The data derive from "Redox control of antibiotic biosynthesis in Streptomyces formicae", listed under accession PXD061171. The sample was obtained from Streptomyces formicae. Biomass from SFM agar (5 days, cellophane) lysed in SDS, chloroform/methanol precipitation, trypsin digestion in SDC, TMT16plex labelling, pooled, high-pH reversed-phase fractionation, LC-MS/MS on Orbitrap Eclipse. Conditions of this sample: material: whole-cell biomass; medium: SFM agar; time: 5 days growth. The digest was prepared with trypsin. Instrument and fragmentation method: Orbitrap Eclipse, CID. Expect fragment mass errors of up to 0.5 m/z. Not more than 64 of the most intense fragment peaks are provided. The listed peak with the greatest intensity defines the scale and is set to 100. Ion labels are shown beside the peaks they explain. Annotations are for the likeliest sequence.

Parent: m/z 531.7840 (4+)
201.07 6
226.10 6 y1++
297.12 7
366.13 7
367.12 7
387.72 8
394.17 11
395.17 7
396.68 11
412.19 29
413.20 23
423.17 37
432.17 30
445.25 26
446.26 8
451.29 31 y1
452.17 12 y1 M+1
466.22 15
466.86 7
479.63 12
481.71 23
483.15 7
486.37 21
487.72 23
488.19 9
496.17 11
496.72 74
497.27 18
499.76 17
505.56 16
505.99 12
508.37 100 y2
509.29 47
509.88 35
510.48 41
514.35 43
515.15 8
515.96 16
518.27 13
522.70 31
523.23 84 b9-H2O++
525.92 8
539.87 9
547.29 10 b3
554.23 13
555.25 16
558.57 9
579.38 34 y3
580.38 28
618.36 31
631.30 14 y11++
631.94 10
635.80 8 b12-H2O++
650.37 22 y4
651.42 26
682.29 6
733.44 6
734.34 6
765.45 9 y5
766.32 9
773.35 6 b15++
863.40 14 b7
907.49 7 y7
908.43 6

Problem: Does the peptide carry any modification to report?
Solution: Yes. Present: a TMTpro tag on the N-terminus and a TMTpro tag on K18.

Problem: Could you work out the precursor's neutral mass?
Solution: Computed: 2123.107 Da. Method: (m/z − 1.00728) × 4.

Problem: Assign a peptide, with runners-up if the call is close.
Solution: (tmtpro)-GNASGTAEAPGAADAAGK(tmtpro), probability 0.99

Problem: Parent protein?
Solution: serine-type D-Ala-D-Ala carboxypeptidase (KY5_3489c, A0A291QAI1), residues 291 to 308.